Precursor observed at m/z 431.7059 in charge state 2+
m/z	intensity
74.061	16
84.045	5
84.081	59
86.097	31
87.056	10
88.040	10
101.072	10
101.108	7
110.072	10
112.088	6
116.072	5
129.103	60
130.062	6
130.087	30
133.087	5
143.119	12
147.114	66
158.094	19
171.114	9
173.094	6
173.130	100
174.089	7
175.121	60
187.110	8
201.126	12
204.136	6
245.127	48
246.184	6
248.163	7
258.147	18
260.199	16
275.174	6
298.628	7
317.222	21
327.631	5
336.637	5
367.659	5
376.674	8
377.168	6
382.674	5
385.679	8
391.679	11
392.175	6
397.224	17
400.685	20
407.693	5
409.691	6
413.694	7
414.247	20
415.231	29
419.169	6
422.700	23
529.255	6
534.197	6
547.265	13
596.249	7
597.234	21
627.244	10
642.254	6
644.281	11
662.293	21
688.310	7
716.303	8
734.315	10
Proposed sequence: none found

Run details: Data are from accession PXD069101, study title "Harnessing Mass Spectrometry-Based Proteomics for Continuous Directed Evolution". Source species: Saccharomyces cerevisiae. Sample details: method: nano C18 LC, Orbitrap Fusion DDA, label-free. Proteolysis: trypsin. For these spectra the fragmentation method was HCD.